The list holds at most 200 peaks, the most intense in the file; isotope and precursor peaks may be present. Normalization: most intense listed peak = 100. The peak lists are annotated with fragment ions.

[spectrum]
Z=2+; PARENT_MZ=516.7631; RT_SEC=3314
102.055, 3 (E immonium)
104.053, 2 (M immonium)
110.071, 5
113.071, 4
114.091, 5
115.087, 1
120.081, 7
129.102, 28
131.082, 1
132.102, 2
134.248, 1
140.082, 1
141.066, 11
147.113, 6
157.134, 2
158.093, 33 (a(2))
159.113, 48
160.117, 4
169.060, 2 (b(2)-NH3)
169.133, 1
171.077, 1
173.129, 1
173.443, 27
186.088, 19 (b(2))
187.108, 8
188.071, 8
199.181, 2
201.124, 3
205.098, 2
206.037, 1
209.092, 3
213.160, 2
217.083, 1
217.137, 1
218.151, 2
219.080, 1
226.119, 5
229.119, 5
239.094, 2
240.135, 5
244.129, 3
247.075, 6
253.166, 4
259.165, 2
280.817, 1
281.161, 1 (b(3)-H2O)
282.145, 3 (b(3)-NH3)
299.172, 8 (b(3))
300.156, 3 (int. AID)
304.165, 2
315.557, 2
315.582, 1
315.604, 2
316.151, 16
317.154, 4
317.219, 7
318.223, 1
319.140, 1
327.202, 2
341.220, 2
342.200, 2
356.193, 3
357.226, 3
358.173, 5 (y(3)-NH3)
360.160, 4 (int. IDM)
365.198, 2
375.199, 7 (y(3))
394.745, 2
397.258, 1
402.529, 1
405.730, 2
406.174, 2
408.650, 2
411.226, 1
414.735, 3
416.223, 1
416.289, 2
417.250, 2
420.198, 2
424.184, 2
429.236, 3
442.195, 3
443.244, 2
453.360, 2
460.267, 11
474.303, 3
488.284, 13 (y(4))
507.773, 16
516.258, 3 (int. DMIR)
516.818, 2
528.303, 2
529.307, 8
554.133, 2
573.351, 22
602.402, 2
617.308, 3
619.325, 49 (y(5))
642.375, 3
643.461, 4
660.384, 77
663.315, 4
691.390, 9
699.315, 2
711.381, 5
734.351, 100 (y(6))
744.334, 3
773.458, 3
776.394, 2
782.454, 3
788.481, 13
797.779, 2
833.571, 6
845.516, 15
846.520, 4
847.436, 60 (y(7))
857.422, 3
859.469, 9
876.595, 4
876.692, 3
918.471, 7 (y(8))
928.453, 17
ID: NAIDMIREA (confidence 0.99)
Calculated mass: 1031.5070 Da
Mass error: +4.5 ppm
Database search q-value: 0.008
From protein: NAD(P) transhydrogenase, mitochondrial (NNT, Q13423)
Residues: 916-924
Neutral mass: 1031.512 Da
Order not fixed by the main ion series: R7-A9

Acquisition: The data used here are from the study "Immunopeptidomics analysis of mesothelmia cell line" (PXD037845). Organism of origin: Homo sapiens. No protease digestion was performed before the peptides were measured. Instrument used: Orbitrap Fusion.